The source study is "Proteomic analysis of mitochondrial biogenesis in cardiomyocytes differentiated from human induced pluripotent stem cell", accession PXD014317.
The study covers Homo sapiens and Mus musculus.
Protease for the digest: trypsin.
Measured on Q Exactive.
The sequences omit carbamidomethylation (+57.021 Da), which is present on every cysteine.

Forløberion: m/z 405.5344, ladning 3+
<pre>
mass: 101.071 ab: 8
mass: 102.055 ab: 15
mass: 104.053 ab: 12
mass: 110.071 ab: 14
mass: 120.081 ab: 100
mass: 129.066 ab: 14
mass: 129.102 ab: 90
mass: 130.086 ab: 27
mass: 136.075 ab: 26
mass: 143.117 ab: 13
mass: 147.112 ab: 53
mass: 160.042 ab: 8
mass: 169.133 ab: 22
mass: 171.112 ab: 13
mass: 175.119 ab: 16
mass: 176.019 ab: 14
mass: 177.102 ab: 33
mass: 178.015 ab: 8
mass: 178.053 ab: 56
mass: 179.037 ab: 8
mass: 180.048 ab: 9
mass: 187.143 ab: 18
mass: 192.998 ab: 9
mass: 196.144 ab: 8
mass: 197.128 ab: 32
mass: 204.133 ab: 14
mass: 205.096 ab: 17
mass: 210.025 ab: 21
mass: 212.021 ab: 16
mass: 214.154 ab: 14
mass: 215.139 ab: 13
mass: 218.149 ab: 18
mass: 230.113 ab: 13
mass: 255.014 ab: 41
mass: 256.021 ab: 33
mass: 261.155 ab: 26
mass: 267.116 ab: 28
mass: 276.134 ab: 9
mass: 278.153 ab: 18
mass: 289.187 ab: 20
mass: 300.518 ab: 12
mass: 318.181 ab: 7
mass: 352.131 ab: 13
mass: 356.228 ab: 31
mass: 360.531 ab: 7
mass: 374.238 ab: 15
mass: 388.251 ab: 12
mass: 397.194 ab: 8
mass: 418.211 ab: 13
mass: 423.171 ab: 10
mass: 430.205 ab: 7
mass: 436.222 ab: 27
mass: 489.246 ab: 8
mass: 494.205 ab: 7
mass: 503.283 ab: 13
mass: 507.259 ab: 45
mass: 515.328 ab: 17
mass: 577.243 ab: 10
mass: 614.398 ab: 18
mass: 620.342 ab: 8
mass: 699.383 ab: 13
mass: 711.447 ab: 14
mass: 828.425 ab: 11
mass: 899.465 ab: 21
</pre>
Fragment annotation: {"y1": 147.112, "y2": 278.153, "y4": 436.222, "y5": 507.259, "y6": 620.342, "b2": 205.096, "b3": 352.131, "b4": 423.171, "b5": 494.205, "y1-H2O": 129.102, "y1-NH3": 130.086, "y4-H2O": 418.211, "y5-H2O": 489.246, "b5-CH4SO": 430.205, "b6-H2O": 577.243, "a2": 177.102, "int(AGT)": 230.113, "imm M": 104.053, "imm F": 120.081}
Candidate sequences:
1. FGM[Oxidation]AATLAGTMK	99%
Mods: oxidation on M3
Molecular formula: C52H87N13O16S2
Calculated monoisotopic mass: 1213.5835 Da
Share of listed intensity explained: 40%
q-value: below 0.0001
Taxon: Mus musculus
Precursor neutral mass: 1213.581 Da
Order not fixed by the main ion series: F1-G2, G9-T10